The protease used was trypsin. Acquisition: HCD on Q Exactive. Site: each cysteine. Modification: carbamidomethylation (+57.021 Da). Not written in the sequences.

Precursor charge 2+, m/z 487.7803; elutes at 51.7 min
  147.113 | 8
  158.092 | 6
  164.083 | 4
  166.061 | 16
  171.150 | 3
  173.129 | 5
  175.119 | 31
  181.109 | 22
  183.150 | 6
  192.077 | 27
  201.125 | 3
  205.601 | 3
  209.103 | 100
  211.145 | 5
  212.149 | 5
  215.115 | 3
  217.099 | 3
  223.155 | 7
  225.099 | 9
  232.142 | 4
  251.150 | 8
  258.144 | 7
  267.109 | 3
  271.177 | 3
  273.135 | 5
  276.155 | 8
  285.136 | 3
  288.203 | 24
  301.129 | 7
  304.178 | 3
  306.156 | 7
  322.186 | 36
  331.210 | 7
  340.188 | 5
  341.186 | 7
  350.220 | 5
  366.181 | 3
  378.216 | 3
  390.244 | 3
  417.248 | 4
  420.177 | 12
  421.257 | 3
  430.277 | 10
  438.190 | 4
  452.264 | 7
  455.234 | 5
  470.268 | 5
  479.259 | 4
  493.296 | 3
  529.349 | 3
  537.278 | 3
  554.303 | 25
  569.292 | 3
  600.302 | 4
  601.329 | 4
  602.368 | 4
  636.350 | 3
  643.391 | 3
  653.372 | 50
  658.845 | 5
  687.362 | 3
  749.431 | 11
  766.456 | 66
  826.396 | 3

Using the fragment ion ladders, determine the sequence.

Precursor m/z = 487.7803, charge = 2+, neutral mass = 973.546 Da.

y series read C-terminus first; origin at water plus a proton (19.018):
y1 175.119: +156.101 = R
y2 288.203: +113.084 = L/I
y3 417.248: +129.045 = E
y4 554.303: +137.055 = H
y5 653.372: +99.069 = V
y6 766.456: +113.084 = L/I
Subtracting the last y ion from MH+: 208.10 = tentatively A + H, order unknown

In the b series, reading runs from the N-terminus and begins at a proton (1.007):
b2 209.103: +208.096 = tentatively A + H, order unknown
b3 322.186: +113.083 = L/I
b4 421.257: +99.071 = V
b6 687.362: +266.105 = tentatively E + H, order unknown
Final b -> MH+ less water: 269.18 = tentatively L/I + R, order unknown

From these steps alone: {208.096}LVHELR. Each L may be isoleucine.

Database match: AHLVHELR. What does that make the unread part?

208.096: AH, 208.096 by calculation
Whole peptide: calculated 973.546 Da, measured 973.546.

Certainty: 99%
Interpreted peaks:
  175.12 y1
  288.20 y2
  417.25 y3
  554.30 y4
  653.37 y5
  766.46 y6
  452.26 y7²⁺
  209.10 b2
  322.19 b3
  421.26 b4
  687.36 b6
  158.09 y1-NH3
  271.18 y2-NH3
  537.28 y4-NH3
  636.35 y5-NH3
  749.43 y6-NH3
  304.18 b3-H2O
  181.11 a2
  479.26 p-NH3²⁺
  223.16 int HL-CO
  251.15 int HL
  267.11 int HE
  350.22 int HLV